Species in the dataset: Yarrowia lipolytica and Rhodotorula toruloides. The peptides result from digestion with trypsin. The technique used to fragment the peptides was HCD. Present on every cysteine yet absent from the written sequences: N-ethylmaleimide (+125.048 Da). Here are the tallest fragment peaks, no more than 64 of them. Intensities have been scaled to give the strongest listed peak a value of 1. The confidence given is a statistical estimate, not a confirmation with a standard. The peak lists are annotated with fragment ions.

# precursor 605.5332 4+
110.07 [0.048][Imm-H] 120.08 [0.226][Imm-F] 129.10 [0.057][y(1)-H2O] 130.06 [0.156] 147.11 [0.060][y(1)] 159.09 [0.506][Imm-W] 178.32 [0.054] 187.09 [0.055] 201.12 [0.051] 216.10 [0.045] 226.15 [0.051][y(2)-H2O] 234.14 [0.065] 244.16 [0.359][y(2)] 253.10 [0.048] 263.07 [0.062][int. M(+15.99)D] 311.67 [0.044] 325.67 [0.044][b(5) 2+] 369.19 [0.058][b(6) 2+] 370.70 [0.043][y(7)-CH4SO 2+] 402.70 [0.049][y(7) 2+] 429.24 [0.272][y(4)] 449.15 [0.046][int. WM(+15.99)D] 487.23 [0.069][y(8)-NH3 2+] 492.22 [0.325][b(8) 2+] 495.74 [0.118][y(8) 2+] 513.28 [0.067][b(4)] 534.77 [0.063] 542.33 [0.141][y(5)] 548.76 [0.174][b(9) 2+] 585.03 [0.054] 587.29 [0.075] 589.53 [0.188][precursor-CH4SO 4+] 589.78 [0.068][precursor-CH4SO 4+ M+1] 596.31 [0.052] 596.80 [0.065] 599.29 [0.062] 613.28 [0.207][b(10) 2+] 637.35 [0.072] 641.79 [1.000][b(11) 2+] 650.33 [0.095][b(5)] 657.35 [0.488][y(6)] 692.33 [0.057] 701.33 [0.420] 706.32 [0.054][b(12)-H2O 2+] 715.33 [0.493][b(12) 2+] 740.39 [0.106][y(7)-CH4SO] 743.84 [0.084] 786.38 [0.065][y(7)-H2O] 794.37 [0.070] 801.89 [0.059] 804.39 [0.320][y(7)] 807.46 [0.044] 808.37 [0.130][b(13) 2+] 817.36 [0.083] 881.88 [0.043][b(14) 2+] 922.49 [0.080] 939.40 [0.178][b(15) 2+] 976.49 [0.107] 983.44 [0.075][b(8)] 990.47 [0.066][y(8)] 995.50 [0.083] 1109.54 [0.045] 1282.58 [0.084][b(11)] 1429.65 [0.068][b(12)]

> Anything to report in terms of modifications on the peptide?
Yes, it carries oxidation on M14.

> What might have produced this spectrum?
DRQLHSMDLEGFWM(+15.99)DIGQPK
ID confidence: almost certain, 99%

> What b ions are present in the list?
b4, b5, b6, b8, b9, b10, b11, b12, b13, b14 and b15.

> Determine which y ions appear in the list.
y1, y2, y4, y5, y6, y7 and y8.